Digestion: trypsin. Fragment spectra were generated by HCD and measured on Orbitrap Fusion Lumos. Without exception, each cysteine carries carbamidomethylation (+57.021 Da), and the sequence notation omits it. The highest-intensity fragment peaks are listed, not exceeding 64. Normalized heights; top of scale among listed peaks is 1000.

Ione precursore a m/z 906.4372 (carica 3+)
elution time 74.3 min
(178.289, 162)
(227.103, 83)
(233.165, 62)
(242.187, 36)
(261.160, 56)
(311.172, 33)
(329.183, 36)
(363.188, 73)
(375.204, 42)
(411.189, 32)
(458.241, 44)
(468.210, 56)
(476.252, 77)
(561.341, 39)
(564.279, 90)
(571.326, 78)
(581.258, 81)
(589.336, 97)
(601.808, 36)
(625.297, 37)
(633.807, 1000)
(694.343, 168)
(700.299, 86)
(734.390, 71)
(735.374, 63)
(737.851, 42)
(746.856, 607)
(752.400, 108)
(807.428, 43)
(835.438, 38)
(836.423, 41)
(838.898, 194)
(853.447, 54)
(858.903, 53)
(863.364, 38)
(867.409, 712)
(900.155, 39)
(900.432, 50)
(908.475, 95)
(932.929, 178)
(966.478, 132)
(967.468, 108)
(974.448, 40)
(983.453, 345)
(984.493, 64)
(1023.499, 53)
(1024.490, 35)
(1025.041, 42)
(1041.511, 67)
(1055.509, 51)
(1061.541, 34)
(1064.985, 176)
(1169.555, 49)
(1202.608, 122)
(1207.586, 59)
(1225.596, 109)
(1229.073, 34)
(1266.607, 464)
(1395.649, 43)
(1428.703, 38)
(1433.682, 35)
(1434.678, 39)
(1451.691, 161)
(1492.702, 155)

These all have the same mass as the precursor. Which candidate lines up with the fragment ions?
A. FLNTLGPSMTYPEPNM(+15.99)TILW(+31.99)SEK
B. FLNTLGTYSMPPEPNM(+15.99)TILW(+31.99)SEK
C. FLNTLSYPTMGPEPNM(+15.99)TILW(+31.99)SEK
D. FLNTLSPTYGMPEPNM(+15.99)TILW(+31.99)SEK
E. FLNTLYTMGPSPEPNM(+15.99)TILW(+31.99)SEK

E, peptide FLNTLYTMGPSPEPNM(+15.99)TILW(+31.99)SEK. Matched b and y ion counts: 20 for A, 20 for B, 20 for C, 20 for D and 28 for E.

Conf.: 90%
Fragment annotation: y10^2+ = 633.81 | y15^2+ = 867.41 | y12^2+ = 746.86 | y10 = 1266.61 | y17^2+ = 983.45 | y14^2+ = 838.90 | y16^2+ = 932.93 | y18^2+ = 1064.99 | y5 = 694.34 | b13 = 1451.69 | y12 = 1492.70 | b8-H2O = 966.48 | y10-CH4SO = 1202.61 | b11 = 1225.60 | b8-NH3 = 967.47 | b6 = 752.40 | b5 = 589.34 | y7 = 908.48 | internal PE = 227.10 | y4 = 581.26 | b5-H2O = 571.33 | b4 = 476.25 | y3 = 363.19 | b6-H2O = 734.39 | b9 = 1041.51 | b8 = 984.49 | b6-NH3 = 735.37 | a2 = 233.17 | b11-H2O = 1207.59 | b2 = 261.16 | b7 = 853.45 | y15-NH3^2+ = 858.90 | b9-H2O = 1023.50 | y8 = 1055.51 | precursor-H2O^3+ = 900.43 | y9 = 1169.56 | b4-H2O = 458.24 | y6 = 807.43 | y11 = 1395.65 | b3 = 375.20 | y12-H2O^2+ = 737.85 | b7-NH3 = 836.42 | y17-H2O^2+ = 974.45 | b13-NH3 = 1434.68 | a5 = 561.34 | y12-CH4SO = 1428.70 | b7-H2O = 835.44 | y10-NH3^2+ = 625.30 | y10-CH4SO^2+ = 601.81 | internal LNT = 329.18 | b13-H2O = 1433.68 | b9-NH3 = 1024.49 | y21^2+ = 1229.07 | internal LNT-H2O = 311.17 | internal PSPE = 411.19